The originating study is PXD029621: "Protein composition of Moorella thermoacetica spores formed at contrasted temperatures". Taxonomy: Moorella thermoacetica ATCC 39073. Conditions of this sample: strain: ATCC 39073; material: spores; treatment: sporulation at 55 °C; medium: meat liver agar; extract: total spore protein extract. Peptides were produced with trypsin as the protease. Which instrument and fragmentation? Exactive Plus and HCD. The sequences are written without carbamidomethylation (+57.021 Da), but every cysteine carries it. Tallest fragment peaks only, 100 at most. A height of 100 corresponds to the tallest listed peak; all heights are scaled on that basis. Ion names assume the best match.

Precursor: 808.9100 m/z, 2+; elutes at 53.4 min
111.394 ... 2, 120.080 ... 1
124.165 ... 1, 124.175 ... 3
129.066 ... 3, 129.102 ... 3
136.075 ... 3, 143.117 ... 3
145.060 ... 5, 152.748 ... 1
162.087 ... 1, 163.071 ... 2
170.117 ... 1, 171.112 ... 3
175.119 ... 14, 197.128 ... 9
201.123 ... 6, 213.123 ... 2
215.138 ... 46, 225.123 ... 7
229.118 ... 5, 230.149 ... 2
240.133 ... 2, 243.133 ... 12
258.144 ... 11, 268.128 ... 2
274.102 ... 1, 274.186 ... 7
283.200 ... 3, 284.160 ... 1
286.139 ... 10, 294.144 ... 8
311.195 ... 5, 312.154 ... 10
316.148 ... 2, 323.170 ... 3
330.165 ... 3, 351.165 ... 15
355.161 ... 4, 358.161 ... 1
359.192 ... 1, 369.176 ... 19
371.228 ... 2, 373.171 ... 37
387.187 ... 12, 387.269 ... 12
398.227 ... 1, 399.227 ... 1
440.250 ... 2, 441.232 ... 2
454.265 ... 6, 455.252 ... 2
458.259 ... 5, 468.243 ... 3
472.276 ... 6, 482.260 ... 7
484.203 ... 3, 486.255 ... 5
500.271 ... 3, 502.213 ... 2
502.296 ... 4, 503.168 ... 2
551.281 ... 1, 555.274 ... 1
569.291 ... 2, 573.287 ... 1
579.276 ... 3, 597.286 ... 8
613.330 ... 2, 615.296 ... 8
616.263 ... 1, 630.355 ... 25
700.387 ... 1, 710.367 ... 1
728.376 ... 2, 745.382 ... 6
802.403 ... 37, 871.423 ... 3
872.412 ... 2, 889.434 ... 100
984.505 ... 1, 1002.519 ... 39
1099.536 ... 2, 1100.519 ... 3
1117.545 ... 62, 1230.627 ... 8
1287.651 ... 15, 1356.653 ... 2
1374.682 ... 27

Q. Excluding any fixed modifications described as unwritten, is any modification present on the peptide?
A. No reportable modification.

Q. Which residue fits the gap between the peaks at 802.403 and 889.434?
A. A difference of 87.031 is observed; it matches serine (S), residue mass 87.032.

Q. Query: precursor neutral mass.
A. The expression (m/z − 1.00728) × 2 evaluates to 1615.805 Da.

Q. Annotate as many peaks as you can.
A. int GL-CO = 143.117, int SG = 145.060, int GL = 171.112, y1 = 175.119, int IS = 201.123, a2 = 215.138, b2-H2O = 225.123, int LD = 229.118, int ISG-H2O = 240.133, b2 = 243.133, int ISG = 258.144, y2 = 274.186, int GLD = 286.139, b3-H2O = 312.154, int DIS = 316.148, b3 = 330.165, a4 = 359.192, b4-H2O = 369.176, int ISGL = 371.228, int SGLD = 373.171, b4 = 387.187, y3 = 387.269, a5 = 472.276, b5-H2O = 482.260, b5 = 500.271, y4 = 502.296, b6-H2O = 597.286, y5-NH3 = 613.330, b6 = 615.296, y5 = 630.355, a7 = 700.387, b7-H2O = 710.367, b7 = 728.376, y6 = 745.382, y7 = 802.403, y8-H2O = 871.423, y8-NH3 = 872.412, y8 = 889.434, y9-H2O = 984.505, y9 = 1002.519, y10-H2O = 1099.536, y10-NH3 = 1100.519, y10 = 1117.545, y11 = 1230.627, y12 = 1287.651, y13 = 1374.682

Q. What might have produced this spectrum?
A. EISGLDISGDQDIVR
Conf.: almost certain, 99%
Competing matches: none found

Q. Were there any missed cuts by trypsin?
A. No missed sites.

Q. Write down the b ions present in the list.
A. b2, b3, b4, b5, b6 and b7.